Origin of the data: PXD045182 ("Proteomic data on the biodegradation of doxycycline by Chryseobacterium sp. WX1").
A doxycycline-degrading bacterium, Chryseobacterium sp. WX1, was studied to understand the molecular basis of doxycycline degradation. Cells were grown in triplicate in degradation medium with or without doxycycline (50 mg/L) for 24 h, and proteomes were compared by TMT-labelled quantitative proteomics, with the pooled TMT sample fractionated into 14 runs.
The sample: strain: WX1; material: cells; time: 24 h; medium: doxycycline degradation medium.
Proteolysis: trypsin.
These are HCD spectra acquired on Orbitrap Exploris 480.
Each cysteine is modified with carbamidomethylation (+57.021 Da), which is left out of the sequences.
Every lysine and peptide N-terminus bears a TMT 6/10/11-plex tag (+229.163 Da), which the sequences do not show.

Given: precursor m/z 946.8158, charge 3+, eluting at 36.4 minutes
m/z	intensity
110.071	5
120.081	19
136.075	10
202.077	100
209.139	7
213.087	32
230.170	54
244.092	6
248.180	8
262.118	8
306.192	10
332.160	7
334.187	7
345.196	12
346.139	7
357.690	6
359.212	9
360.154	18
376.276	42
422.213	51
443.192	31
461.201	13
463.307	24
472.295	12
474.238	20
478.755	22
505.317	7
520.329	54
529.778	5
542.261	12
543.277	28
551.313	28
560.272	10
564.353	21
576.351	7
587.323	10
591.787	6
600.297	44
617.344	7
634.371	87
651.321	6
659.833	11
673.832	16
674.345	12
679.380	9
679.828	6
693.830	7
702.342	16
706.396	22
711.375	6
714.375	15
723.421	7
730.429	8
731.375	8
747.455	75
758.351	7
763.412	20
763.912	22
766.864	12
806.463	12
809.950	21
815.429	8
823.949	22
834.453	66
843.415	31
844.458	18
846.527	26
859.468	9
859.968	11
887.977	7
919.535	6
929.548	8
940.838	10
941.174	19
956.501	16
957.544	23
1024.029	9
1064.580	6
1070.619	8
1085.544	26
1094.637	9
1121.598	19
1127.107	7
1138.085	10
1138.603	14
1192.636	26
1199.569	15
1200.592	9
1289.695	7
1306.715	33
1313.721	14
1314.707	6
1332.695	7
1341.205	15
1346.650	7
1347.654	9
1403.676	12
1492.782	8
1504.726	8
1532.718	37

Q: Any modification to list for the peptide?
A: No modification to report.

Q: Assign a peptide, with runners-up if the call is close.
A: PSHYELENFGEPDFTVINGSK, probability 0.99

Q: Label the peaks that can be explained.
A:
- 110.071: Imm-H
- 120.081: Imm-F
- 136.075: Imm-Y
- 213.087: internal PD
- 230.170: whole tag
- 244.092: internal EN
- 262.118: internal NF
- 357.690: b4++
- 360.154: internal PDF
- 376.276: y1
- 422.213: b5++
- 461.201: internal PDFT
- 463.307: y2
- 478.755: b6++
- 520.329: y3
- 543.277: b7++
- 551.313: b3
- 560.272: internal PDFTV
- 591.787: b8-NH3++
- 600.297: b8++
- 617.344: y4-NH3
- 634.371: y4
- 673.832: b9++
- 693.830: b10-NH3++
- 702.342: b10++
- 714.375: b4
- 730.429: y5-NH3
- 747.455: y5
- 758.351: b11-NH3++
- 766.864: b11++
- 815.429: a5
- 843.415: b5
- 846.527: y6
- 956.501: b6
- 1085.544: b7
- 1094.637: y8
- 1192.636: y9-NH3
- 1289.695: y10-NH3
- 1306.715: y10
- 1346.650: b9
- 1347.654: b9 iso1
- 1403.676: b10
- 1492.782: y12
- 1504.726: a11
- 1532.718: b11

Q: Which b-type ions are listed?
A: b3, b4, b5, b6, b7, b8, b9, b10 and b11.

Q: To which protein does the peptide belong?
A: Phosphoenolpyruvate carboxykinase (ATP) (pckA, A0A1Z3W7W2, Chryseobacterium indologenes), residues 149 to 169; the same sequence is also encoded elsewhere (other genes: 1).

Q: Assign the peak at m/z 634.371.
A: Assignment for m/z 634.371: y4, i.e. the last 4 residues (NGSK), charge 1+.